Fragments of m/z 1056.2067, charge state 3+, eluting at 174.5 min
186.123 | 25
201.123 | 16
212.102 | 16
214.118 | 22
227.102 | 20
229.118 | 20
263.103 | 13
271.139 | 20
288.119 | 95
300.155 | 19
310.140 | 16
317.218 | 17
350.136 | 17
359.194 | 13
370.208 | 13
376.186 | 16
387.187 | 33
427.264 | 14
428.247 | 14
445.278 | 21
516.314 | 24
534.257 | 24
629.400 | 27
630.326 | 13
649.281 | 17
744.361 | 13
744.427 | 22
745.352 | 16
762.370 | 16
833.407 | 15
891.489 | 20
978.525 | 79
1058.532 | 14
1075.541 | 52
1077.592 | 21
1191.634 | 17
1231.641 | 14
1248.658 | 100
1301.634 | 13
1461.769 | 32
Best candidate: SAEVFDLAKNPETFGVNVGNVSFDLAQAVK (99%)
Modified residues: none | Molecular formula: C142H220N36O46 | Theoretical neutral mass: 3165.5982 Da | Precursor error: +0.0 ppm | Source protein: Dihydrolipoyl dehydrogenase (lpd, Q8KCW2) | Protein positions: 62-91 | Precursor neutral mass: 3165.598 Da | Residues the ladder does not order: S1-E3, K9-N10, P11-E12, T13-V16, N17-V18, A28-K30
Peaks accounted for:
* 186.123 = int(VN-CO)
* 201.123 = int(EV-CO)
* 212.102 = int(NP)
* 214.118 = int(VN)
* 227.102 = int(PE)
* 229.118 = int(EV)
* 263.103 = int(FD)
* 271.139 = int(GVN)
* 288.119 = b3
* 300.155 = int(AEV)
* 317.218 = y3
* 350.136 = int(SFD)
* 359.194 = a4
* 370.208 = int(GVNV)
* 376.186 = int(EVF)
* 387.187 = b4
* 427.264 = y4-H2O
* 428.247 = y4-NH3
* 445.278 = y4
* 516.314 = y5
* 534.257 = b5
* 629.400 = y6
* 649.281 = b6
* 744.361 = b7-H2O
* 744.427 = y7
* 762.370 = b7
* 833.407 = b8
* 891.489 = y8
* 978.525 = y9
* 1075.541 = b10
* 1077.592 = y10
* 1191.634 = y11
* 1231.641 = y12-NH3
* 1248.658 = y12
* 1301.634 = b12
* 1461.769 = y14

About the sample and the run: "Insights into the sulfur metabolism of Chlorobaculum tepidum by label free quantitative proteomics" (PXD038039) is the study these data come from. Organism: Chlorobaculum tepidum TLS. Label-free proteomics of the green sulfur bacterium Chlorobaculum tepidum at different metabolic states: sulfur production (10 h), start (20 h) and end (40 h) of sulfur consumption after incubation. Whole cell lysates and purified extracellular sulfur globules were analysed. Recorded for this sample: material: whole cell lysate; time: 20 hours post incubation. The protease used was trypsin. Dissociation method: HCD.